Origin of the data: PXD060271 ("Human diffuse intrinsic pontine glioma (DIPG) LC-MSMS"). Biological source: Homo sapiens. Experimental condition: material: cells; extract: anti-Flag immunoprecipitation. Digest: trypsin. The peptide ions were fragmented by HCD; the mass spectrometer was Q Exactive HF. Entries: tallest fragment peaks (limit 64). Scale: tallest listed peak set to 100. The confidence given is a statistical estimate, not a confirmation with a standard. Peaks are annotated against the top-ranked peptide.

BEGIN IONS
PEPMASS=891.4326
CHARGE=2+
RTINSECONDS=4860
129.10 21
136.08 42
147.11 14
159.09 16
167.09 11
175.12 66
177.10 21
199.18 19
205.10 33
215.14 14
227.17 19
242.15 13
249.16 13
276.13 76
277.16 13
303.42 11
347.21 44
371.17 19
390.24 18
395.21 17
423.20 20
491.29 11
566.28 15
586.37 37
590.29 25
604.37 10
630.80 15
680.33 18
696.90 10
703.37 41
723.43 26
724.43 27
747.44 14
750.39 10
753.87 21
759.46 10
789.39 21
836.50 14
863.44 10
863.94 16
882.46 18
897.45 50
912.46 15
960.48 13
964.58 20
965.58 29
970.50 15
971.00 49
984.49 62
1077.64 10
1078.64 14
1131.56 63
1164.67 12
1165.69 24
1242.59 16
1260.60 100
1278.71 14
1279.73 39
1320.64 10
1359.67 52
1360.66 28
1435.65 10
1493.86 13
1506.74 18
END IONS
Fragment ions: 175.12 y1, 177.10 a2, 205.10 b2, 242.15 internal LQ, 276.13 b3, 347.21 y3, 395.21 a4, 423.20 b4, 566.28 y9 2+, 590.29 y5, 630.80 y10 2+, 680.33 y11 2+, 703.37 y6, 753.87 y12 2+, 789.39 y13 2+, 897.45 y7, 984.49 y8, 1131.56 y9, 1242.59 y10-H2O, 1260.60 y10, 1320.64 b11, 1359.67 y11, 1435.65 b12, 1506.74 y12
Best match: GFAFVEFSH(+57.02)LQDATR
Est. probability: 0.90
PTMs: carbamidomethylation on H9 | Calculated monoisotopic mass: 1780.8533 Da | Mass error: -1.5 ppm | Share of listed intensity explained: 53% | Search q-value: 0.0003 | Source protein: RNA-binding protein 10 (RBM10, P98175)